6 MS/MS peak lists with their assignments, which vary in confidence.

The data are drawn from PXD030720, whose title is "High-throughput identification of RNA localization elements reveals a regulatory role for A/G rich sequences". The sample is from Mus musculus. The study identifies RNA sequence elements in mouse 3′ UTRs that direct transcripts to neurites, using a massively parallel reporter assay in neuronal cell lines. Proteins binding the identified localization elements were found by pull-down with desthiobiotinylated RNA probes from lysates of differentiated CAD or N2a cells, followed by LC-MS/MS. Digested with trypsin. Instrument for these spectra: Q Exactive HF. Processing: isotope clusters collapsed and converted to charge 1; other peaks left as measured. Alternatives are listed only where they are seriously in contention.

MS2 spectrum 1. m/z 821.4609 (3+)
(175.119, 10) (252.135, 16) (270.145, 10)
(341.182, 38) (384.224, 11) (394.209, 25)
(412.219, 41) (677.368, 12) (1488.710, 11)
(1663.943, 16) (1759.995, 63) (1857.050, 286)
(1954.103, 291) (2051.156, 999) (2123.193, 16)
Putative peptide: APTAAPPPPPPSRPGVVVPPPPPNR (90%)
Molecular formula: C114H180N32O29; Monoisotopic mass: 2461.3594 Da; Cleavages seen: 8 of 24; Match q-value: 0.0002; Protein: Actin nucleation-promoting factor WASL (Wasl, Q91YD9); Order taken from the database: A1-T3, P9-P19, P20-N24
Labelled peaks: 175.119 [y1], 252.135 [b3-H2O], 270.145 [b3], 341.182 [b4], 384.224 [a5], 394.209 [b5-H2O], 412.219 [b5], 677.368 [y6], 1759.995 [y17], 1857.050 [y18], 1954.103 [y19], 2051.156 [y20]

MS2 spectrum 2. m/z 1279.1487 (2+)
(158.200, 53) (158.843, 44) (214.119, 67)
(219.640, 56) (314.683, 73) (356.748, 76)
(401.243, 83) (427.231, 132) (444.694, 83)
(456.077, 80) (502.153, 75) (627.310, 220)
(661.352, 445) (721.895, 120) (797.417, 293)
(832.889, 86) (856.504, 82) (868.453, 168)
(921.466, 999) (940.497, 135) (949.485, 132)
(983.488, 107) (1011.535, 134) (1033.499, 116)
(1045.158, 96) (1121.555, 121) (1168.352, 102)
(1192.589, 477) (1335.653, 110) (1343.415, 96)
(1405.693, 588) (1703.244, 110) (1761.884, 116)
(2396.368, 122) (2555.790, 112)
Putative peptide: EAAAAAAAAVAAAAAAAAAAEPYPASGTTK (90%)
Molecular formula: C110H177N31O39; Monoisotopic mass: 2556.2820 Da; Cleavages seen: 8 of 29; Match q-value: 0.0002; Protein: RNA demethylase ALKBH5 (Alkbh5, Q3TSG4); Order taken from the database: E1-A8, A9-V10, A20-E21, P22-Y23, P24-K30
Labelled peaks: 214.119 [int AAA], 627.310 [b8], 661.352 [y7], 797.417 [b10], 868.453 [b11], 921.466 [y9], 1121.555 [y11], 1192.589 [y12], 1405.693 [y15]

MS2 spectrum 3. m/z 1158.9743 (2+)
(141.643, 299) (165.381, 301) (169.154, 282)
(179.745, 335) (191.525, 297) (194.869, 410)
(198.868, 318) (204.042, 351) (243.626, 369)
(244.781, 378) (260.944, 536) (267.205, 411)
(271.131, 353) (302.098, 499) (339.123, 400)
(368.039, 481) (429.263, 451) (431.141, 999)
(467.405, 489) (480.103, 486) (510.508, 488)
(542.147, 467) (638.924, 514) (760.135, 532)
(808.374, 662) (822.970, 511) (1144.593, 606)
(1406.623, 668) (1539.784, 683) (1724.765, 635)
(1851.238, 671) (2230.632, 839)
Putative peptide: ADDEYETSGEGQDIWDMLDK (60%)
Labelled peaks: 302.098 [b3], 431.141 [b4], 1406.623 [y12]

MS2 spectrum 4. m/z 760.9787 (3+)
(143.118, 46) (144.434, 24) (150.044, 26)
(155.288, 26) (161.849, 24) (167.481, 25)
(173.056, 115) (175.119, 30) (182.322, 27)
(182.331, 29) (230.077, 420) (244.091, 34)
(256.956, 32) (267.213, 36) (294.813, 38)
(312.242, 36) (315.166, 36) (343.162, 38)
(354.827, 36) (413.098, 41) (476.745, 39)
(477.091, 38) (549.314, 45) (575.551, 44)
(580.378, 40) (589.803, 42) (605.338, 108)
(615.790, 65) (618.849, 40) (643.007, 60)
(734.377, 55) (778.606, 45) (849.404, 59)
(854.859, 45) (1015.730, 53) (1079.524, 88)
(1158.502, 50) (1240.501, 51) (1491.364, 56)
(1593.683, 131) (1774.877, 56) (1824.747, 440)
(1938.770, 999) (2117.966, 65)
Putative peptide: DGGLDDDEEEEDLDEGSGTKR (90%)
Molecular formula: C88H137N25O46; Monoisotopic mass: 2279.9150 Da; Cleavages seen: 9 of 20; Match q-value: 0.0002; Protein: General transcription factor 3C polypeptide 1 (Gtf3c1, Q8K284); Order taken from the database: D1-G2, E8-L13, G16-K20
Labelled peaks: 173.056 [b2], 175.119 [y1], 230.077 [b3], 315.166 [a4], 343.162 [b4], 605.338 [y6], 734.377 [y7], 849.404 [y8], 854.859 [y15 2+], 1593.683 [y14], 1938.770 [y17]

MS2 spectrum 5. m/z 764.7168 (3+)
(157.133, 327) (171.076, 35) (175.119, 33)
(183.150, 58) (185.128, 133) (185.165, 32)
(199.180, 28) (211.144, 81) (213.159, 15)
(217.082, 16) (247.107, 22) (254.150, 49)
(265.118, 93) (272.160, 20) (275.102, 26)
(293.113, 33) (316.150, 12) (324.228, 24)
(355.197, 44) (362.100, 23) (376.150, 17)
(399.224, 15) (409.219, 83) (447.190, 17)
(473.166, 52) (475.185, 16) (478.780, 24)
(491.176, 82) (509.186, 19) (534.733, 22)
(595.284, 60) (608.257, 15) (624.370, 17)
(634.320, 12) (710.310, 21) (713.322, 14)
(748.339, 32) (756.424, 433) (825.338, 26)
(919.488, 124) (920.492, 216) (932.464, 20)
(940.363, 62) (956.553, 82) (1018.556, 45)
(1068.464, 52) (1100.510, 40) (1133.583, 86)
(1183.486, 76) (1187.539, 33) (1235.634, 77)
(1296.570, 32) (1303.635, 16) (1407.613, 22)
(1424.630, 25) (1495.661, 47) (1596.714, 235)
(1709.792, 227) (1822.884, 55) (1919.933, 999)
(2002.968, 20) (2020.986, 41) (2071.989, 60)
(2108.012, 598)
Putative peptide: AISTPIITAQLDKDDDADYAR (99%)
Molecular formula: C98H158N26O37; Monoisotopic mass: 2291.1281 Da; Cleavages seen: 17 of 20; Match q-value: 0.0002; Protein: DNA-directed RNA polymerase subunit (Polr3a, B2RXC6); Order taken from the database: A1-I2, A17-D18, Y19-A20
Labelled peaks: 157.133 [a2], 175.119 [y1], 183.150 [int PI-CO], 185.128 [b2], 211.144 [int PI], 254.150 [b3-H2O], 272.160 [b3], 324.228 [int PII], 355.197 [b4-H2O], 399.224 [int ISTP], 409.219 [y3], 534.733 [y9 2+], 595.284 [y5], 624.370 [int PIITAQ], 710.310 [y6], 748.339 [y13 2+], 825.338 [y7], 940.363 [y8], 1068.464 [y9], 1183.486 [y10], 1296.570 [y11], 1407.613 [y12-NH3], 1424.630 [y12], 1495.661 [y13], 1596.714 [y14], 1709.792 [y15], 1822.884 [y16], 1919.933 [y17], 2002.968 [y18-H2O], 2020.986 [y18], 2108.012 [y19]

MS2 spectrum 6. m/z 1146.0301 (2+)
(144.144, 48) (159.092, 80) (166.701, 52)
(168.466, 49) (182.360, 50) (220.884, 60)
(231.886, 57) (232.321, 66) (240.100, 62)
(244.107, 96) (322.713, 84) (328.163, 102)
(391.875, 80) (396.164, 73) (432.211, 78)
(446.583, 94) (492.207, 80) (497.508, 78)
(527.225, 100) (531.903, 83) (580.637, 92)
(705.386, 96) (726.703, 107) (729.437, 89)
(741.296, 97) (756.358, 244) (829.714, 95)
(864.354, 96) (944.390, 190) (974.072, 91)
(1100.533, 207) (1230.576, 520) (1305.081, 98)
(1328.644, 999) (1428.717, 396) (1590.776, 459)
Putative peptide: WGEAGAEYVVESTGVFTTMEK (90%)
Molecular formula: C102H151N23O35S; Monoisotopic mass: 2290.0464 Da; Cleavages seen: 6 of 20; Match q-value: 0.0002; Order taken from the database: W1-G2, E3-E7, V10-E11, S12-V15, F16-K21
Labelled peaks: 159.092 [immonium W], 244.107 [b2], 756.358 [y6], 864.354 [b8], 1100.533 [y10], 1328.644 [y12], 1590.776 [y14]